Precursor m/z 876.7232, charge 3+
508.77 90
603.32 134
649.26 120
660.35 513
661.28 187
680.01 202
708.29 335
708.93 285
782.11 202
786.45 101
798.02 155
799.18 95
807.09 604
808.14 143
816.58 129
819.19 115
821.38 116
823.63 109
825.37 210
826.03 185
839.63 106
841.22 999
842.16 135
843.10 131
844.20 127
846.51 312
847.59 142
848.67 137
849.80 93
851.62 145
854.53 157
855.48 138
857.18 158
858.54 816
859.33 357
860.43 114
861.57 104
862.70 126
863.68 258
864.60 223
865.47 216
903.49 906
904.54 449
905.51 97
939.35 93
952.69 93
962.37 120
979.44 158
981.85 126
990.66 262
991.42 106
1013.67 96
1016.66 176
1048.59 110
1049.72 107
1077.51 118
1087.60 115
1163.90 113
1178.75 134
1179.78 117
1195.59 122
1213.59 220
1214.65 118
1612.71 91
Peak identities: 603.32 -> y4 | 660.35 -> y5 +G | 846.51 -> y6 +W | 903.49 -> y7 +G | 1016.66 -> y8 +I | 508.77 -> y8^2+ | 680.01 -> y11^2+ +PNM | 708.29 -> y12^2+ +G | 782.11 -> y13^2+ +F | 825.37 -> y14^2+ +S | 990.66 -> y18^2+ | 649.26 -> b5 | 821.38 -> b7 +GD | 979.44 -> b9 +GT | 1213.59 -> b11 +SF | 1612.71 -> b15 | 807.09 -> b15^2+ | 863.68 -> b16^2+ +I | 1013.67 -> b19^2+ +GWG | 1163.90 -> b21^2+ +NW | 816.58 -> y14-H2O^2+ | 1048.59 -> b10-H2O | 1195.59 -> b11-H2O | 798.02 -> b15-H2O^2+ | 854.53 -> b16-H2O^2+ | 661.28 -> y5 isotope | 847.59 -> y6 isotope | 1214.65 -> b11 isotope
Plausible peptides:
1. WSFDLGDGTSFGPNMIGWGNWQR (secure, 99%)
Modified residues: none
Elemental formula: C120H162N32O34S
Monoisotopic mass: 2627.1652 Da
Share of listed intensity explained: 48%
Bond coverage: 12 of 22
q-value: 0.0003
Protein match: GH16 domain-containing protein (CHLRE_02g115950v5, A0A2K3E3A1)
Location: 53-75
Taxon: Chlamydomonas reinhardtii
Measured neutral mass: 2627.148 Da

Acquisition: Sample species: Chlamydomonas reinhardtii. Experimental condition: run type: fraction series; strain: UTEX 2337 (cell wall-less); material: whole cells; extract: nuclear extract (CelLytic PN kit); method: size exclusion fractionation (BioSep-SEC-s4000), Orbitrap Fusion; fraction: 34. The peptides come from proteins digested with trypsin. Fragment tolerance: 0.5 m/z.